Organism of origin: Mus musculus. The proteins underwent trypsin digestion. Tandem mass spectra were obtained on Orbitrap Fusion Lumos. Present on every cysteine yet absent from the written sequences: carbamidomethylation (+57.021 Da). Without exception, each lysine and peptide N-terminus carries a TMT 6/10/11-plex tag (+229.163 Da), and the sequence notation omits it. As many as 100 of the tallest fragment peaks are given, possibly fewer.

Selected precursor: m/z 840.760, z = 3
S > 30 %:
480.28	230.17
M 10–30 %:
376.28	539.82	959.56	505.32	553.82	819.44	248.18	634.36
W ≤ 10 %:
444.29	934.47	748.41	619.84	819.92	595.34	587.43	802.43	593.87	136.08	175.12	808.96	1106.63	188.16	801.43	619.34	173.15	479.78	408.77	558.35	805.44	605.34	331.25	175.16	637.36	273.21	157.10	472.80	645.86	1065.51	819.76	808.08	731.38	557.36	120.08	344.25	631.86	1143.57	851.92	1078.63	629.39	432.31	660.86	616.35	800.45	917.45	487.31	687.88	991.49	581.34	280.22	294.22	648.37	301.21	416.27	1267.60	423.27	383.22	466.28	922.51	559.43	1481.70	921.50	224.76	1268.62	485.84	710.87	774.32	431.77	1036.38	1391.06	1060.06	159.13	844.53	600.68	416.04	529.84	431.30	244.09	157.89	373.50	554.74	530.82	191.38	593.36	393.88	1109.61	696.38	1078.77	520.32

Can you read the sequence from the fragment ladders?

Since the precursor at m/z 840.760 has charge 3+, its neutral mass is 2519.258 Da.

y ions: C-terminus first, starting mass water plus a proton (19.018):
y1 376.28: +357.26 = K(+229.16)
y2 505.32: +129.04 = E
y3 634.36: +129.04 = E
y4 748.41: +114.05 = N
y5 819.44: +71.03 = A
y6 934.47: +115.03 = D
y7 1065.51: +131.04 = M
y9 1267.60: +202.09 = a gap that fits A + M, or T + T (order open)
MH+ - last y ion: 1252.67 = a gap, left open

b series (read from the N-terminus; start 1.007, a proton):
b1 587.43: +586.42 = K(+229.16) with the terminal +229.16
b3 844.53: +257.10 = a gap that fits A + W, or C(+57.02) + P, or E + Q (order open)
b4 959.56: +115.03 = D
b5 1106.63: +147.07 = F

Joining the ladders at b 1106.63 and y 1267.60: 147.04 = M(+15.99)

Result: K[257.10]DFM[+15.9949][202.09]MDANEEK, incomplete where a mass is shown.

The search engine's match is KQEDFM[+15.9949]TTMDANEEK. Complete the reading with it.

QE weighs 257.101, for the gap of 257.10.
TT weighs 202.095, for the gap of 202.09.
Its calculated mass is 2519.249 Da, and the precursor gives 2519.258.

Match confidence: 85%
Competing matches: KQEDFMTTM[+15.9949]DANEEK (15%)
Annotated peaks, assuming the first: 120.08 (immonium F), 230.17 (cleaved tag), 244.09 (internal NE), 294.22 (b(1)++), 376.28 (y(1)), 480.28 (b(4)++), 487.31 (y(2)-H2O), 505.32 (y(2)), 553.82 (b(5)++), 559.43 (a(1)), 587.43 (b(1)), 616.35 (y(3)-H2O), 634.36 (y(3)), 731.38 (y(4)-NH3), 748.41 (y(4)), 801.43 (y(5)-H2O), 819.44 (y(5)), 844.53 (b(3)), 917.45 (y(6)-NH3), 934.47 (y(6)), 959.56 (b(4)), 1065.51 (y(7)), 1078.63 (a(5)), 1106.63 (b(5)), 1267.60 (y(9))